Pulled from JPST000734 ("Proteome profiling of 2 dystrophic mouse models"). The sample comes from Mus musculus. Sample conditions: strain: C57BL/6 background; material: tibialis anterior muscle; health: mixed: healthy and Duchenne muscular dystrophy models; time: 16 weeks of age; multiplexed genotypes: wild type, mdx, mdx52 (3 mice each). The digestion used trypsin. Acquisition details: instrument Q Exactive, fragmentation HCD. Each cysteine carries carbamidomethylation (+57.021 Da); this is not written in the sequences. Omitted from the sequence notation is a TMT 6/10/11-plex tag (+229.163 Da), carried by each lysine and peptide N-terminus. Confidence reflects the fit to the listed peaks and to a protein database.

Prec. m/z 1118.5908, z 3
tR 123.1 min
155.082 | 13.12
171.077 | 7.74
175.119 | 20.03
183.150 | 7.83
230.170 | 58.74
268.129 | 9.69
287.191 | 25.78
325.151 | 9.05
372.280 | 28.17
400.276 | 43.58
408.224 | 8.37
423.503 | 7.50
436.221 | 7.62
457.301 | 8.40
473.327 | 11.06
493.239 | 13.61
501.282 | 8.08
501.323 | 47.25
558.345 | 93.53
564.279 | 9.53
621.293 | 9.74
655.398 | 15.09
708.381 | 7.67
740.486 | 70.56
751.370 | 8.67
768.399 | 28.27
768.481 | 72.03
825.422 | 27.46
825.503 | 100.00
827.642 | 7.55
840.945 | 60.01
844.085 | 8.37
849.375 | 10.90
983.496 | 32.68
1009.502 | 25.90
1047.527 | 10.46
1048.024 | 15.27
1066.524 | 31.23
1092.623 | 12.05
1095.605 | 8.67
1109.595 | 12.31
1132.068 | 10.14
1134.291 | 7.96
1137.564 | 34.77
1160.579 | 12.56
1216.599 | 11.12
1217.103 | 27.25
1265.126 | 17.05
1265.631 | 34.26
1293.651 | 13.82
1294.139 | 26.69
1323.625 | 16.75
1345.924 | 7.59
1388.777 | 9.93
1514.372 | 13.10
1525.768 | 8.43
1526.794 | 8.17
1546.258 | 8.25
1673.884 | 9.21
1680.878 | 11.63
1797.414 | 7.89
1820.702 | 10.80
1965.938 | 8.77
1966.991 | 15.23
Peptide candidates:
#1 GLTGPIGPP[Oxidation]GPAGAP[Oxidation]GDKGEAGPSGPP[Oxidation]GPTGAR, probability 0.65
Observed mass: 3352.751 Da
Annotation: 155.082 int(GP), 171.077 int(P[Oxidation]G), 175.119 y1, 230.170 cleaved tag, 268.129 int(GPP[Oxidation]), 287.191 b1, 325.151 int(GPP[Oxidation]G), 372.280 a2, 400.276 b2, 436.221 int(PP[Oxidation]GPA), 473.327 a3, 493.239 int(PP[Oxidation]GPAG), 501.282 y5, 501.323 b3, 558.345 b4, 655.398 b5, 740.486 a6, 751.370 y8-NH3, 768.399 y8, 768.481 b6, 825.422 y9, 825.503 b7, 840.945 y16++, 983.496 y19++, 1009.502 y11, 1047.527 y21++, 1048.024 y21++ 13C, 1066.524 y12, 1092.623 b10, 1137.564 y13, 1216.599 y25++, 1217.103 y25++ 13C, 1323.625 y15, 1388.777 b14, 1525.768 y32-NH3++, 1673.884 b17, 1680.878 y16